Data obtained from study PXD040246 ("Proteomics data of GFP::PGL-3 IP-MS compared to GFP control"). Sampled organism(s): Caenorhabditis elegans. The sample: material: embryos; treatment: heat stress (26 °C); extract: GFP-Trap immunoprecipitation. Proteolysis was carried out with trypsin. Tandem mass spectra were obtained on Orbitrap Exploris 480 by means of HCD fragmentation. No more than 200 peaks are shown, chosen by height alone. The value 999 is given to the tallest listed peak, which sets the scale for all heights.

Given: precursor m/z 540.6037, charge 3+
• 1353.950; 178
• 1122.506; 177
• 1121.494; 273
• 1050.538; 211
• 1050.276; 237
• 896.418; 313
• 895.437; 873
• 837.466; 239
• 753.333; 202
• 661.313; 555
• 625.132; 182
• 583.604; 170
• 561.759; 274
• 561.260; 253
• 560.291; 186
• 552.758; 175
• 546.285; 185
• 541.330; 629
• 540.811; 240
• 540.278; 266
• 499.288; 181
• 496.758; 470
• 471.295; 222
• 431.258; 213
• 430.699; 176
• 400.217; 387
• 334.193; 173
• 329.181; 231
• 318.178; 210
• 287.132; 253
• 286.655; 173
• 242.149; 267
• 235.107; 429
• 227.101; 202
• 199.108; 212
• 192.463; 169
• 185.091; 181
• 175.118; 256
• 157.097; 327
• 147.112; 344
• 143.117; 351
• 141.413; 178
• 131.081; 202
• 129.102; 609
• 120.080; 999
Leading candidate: ASGALVPESFDDLGNK
Assignment confidence: 99%
Formula: C70H110N18O26
Theoretical neutral mass: 1618.7839 Da
Precursor error: +3.3 ppm
Bond coverage: 9 of 15
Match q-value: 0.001
From protein: Probable ATP-citrate synthase (acly-1, P53585)
Residues: 781-796
Taxon: Caenorhabditis elegans
Measured neutral mass: 1618.789 Da
Residues the ladder does not order: A1-A4, P7-F10
Peak annotations:
m/z 120.08: immonium F
m/z 129.10: y1-H2O
m/z 661.31: y6
m/z 400.22: b5
m/z 147.11: y1
m/z 561.76: y10^2+ M+1
m/z 1121.49: y10
m/z 242.15: internal-GAL
m/z 287.13: b4
m/z 561.26: y10^2+
m/z 329.18: internal-SGAL
m/z 431.26: y4
m/z 318.18: y3
m/z 131.08: y2^2+
m/z 546.29: y5
m/z 499.29: b6
m/z 1122.51: y10 M+1